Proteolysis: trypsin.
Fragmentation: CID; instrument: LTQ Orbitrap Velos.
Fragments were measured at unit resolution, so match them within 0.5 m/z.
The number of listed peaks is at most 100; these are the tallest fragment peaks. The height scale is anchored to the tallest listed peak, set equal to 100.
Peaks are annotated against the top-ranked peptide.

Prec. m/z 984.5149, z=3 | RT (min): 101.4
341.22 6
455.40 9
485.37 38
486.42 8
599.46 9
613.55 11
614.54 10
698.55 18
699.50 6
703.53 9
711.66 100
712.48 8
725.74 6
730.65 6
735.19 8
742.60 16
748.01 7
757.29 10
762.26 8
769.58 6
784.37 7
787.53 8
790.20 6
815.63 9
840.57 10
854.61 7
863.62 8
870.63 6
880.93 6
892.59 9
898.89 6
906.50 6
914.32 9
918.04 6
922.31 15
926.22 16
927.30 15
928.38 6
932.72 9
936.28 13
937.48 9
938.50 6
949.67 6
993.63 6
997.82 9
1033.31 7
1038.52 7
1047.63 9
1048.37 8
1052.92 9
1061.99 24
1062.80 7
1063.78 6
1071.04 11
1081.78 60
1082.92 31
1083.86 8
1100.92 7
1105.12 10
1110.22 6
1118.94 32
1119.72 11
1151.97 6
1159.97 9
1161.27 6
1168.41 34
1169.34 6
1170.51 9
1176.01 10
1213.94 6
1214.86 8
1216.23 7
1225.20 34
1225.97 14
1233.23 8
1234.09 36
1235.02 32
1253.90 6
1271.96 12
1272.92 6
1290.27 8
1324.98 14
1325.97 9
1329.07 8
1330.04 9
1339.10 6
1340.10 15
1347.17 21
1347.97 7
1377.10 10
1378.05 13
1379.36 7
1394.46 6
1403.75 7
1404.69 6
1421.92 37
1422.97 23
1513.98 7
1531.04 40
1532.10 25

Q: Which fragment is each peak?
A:
485.37  y(4)
613.55  y(6) +GA
742.60  y(7) +E
870.63  y(8) +Q
1081.78  y(10) +NP
1324.98  y(12) +GW
1421.92  y(13) +P
711.66  y(13)(2+)
762.26  y(14)(2+) +T
1047.63  y(19)(2+)
1118.94  y(21)(2+) +AA
1168.41  y(22)(2+) +V
1347.17  y(25)(2+) +PFI
787.53  b(8)
1100.92  b(11) +ANK
1213.94  b(12) +I
1531.04  b(15) +DTT
936.28  b(18)(2+) +PGW
1170.51  b(22)(2+)
1234.09  b(24)(2+) +GA
949.67  y(9)-H2O
599.46  b(6)-H2O
698.55  b(7)-H2O
769.58  b(8)-H2O
840.57  b(9)-H2O
1513.98  b(15)-NH3
757.29  b(15)-H2O(2+)
1161.27  b(22)-H2O(2+)
1394.46  b(27)-H2O(2+)
699.50  b(7)-H2O 13C
1082.92  y(10) 13C
1325.97  y(12) 13C
1422.97  y(13) 13C
1532.10  b(15) 13C

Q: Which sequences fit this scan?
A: TGTPFIVAANKIDTTPGWNPQEGAPIQK
How sure: near certain

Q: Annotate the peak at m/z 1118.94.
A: m/z 1118.94 is y(21)(2+): the last 21 residues (AANKIDTTPGWNPQEGAPIQK), charge 2+.

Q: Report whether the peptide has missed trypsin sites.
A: 1 missed: after K11.